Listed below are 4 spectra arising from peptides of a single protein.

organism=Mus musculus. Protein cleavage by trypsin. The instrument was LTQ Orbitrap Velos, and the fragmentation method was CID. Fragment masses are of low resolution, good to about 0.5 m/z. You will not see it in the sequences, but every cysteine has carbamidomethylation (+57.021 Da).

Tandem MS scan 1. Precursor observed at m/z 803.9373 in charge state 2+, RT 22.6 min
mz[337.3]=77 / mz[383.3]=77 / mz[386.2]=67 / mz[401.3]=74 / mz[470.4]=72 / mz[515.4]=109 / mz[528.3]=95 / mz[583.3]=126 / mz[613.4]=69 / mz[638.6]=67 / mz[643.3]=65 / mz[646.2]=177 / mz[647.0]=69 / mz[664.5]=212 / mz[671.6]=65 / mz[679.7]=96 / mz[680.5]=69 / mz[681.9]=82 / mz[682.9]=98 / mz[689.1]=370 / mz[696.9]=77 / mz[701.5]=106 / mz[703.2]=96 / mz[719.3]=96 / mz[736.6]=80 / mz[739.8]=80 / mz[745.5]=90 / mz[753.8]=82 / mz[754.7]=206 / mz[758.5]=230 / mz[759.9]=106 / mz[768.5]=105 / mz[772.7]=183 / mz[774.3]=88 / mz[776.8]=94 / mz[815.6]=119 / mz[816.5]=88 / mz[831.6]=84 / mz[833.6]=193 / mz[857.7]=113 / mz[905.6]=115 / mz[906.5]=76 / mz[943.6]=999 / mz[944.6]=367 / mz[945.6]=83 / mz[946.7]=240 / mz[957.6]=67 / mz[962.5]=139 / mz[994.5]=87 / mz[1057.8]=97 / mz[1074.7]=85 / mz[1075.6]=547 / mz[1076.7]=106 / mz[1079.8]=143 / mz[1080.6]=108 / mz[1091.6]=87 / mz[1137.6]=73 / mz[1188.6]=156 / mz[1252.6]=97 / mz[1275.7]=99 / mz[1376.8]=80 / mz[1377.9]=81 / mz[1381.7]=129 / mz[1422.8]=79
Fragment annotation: 337.3: y3-18 | 401.3: b4-18 | 470.4: y4 | 583.3: y5 | 638.6: y11(2+) | 643.3: b6-18 | 689.1: y12(2+) | 701.5: y6-18 | 719.3: y6 | 753.8: y13(2+) | 774.3: b7 | 833.6: y7 | 946.7: y8 | 1075.6: y9 | 1076.7: y9+i | 1137.6: b10 | 1188.6: y10 | 1252.6: b11 | 1275.7: y11 | 1376.8: y12 | 1377.9: y12+i | 1381.7: b12
Interpretation: TETSIELNK[Label:13C(6)15N(2)]LDEAK[Label:13C(6)15N(2)] 99%

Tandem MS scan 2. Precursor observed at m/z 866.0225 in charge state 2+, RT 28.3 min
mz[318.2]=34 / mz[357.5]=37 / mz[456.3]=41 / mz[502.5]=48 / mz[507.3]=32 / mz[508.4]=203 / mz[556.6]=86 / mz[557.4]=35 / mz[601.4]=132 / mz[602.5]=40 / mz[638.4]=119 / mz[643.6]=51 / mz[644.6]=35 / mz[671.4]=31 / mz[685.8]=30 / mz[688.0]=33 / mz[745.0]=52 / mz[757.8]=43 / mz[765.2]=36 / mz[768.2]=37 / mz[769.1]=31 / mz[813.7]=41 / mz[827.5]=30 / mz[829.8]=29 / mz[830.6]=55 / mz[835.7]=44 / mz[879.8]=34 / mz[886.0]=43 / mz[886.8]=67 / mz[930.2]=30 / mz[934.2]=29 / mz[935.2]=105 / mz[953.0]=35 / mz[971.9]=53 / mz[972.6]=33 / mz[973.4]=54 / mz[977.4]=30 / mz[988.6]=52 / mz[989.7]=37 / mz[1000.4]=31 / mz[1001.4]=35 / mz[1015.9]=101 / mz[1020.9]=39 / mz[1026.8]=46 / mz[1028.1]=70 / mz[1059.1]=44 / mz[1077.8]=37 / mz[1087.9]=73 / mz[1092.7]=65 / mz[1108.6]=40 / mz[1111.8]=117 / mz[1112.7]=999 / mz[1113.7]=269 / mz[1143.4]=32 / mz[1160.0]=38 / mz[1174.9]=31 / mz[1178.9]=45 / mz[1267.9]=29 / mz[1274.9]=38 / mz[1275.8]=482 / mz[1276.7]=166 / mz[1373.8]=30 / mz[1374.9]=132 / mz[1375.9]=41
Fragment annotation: 357.5: b4 | 456.3: b5 | 508.4: y4 | 601.4: b6-18 | 602.5: b6-18+i | 638.4: y10(2+) | 757.8: y6 | 827.5: b8-18 | 830.6: y14(2+) | 886.8: y7 | 1015.9: y8 | 1112.7: y9 | 1113.7: y9+i | 1275.8: y10 | 1276.7: y10+i | 1374.9: y11 | 1375.9: y11+i
Interpretation: ATALVYPEELK[Label:13C(6)15N(2)]PILR[Label:13C(6)15N(4)] 99%

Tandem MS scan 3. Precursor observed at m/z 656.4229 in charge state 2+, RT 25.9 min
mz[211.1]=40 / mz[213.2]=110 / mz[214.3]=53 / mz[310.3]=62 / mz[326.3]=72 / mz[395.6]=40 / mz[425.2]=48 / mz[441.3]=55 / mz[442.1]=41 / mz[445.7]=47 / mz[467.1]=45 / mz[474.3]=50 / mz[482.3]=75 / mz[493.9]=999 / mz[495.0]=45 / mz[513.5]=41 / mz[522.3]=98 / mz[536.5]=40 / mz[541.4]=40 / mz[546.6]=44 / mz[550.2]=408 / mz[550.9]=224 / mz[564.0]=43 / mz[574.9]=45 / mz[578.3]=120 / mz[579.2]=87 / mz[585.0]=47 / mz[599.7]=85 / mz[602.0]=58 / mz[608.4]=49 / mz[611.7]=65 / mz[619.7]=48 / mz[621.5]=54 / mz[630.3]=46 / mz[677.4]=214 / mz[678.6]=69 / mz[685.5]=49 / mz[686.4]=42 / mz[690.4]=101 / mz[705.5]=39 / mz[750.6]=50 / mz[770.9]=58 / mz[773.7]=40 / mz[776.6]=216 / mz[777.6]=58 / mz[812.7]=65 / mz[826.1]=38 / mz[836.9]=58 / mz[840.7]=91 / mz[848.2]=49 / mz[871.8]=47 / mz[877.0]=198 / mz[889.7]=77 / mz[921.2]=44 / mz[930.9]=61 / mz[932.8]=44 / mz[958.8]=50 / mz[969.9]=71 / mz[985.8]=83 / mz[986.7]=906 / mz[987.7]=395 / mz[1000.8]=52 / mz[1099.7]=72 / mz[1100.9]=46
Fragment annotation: 213.2: b2 | 326.3: b3 | 441.3: y4 | 493.9: y9(2+) | 536.5: b5 | 550.2: y10(2+) | 578.3: y5 | 677.4: y6 | 678.6: y6+i | 776.6: y7 | 777.6: y7+i | 889.7: y8 | 958.8: b9 | 986.7: y9 | 987.7: y9+i | 1099.7: y10 | 1100.9: y10+i
Interpretation: LVIPLVVHSAQK[Label:13C(6)15N(2)] 99%

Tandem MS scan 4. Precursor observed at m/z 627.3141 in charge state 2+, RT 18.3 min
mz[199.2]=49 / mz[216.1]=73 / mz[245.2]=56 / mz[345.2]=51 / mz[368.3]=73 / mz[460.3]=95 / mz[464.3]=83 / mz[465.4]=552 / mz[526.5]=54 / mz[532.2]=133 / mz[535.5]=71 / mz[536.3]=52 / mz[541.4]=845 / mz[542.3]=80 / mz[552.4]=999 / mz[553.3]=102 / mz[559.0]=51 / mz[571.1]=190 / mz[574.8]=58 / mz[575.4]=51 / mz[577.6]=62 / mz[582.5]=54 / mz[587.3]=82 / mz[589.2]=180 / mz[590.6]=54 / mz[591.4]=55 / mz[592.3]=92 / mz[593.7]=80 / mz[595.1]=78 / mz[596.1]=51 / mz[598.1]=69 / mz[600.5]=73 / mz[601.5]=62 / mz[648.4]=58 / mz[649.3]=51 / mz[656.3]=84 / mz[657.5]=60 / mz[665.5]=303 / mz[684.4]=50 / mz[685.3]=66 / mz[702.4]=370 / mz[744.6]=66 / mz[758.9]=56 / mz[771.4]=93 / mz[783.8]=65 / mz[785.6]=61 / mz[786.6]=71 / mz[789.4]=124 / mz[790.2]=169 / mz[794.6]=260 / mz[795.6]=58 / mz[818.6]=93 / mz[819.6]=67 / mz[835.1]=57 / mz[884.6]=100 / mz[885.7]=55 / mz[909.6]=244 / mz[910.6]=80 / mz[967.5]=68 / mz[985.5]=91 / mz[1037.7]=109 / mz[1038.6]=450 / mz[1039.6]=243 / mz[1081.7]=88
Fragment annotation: 199.2: b2-17 | 216.1: b2 | 345.2: b3 | 368.3: y3 | 460.3: b4 | 465.4: y4 | 552.4: y5 | 553.3: y5+i | 589.2: b5 | 648.4: y6-17 | 665.5: y6 | 684.4: b6-18 | 685.3: b6-17 | 702.4: b6 | 771.4: b7-18 | 789.4: b7 | 794.6: y7 | 795.6: y7+i | 909.6: y8 | 910.6: y8+i | 967.5: b9-18 | 985.5: b9 | 1038.6: y9 | 1039.6: y9+i
Interpretation: SQEDEISPVNK[Label:13C(6)15N(2)] 99%

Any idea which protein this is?
Telomere-associated protein RIF1 (Rif1, Q6PR54).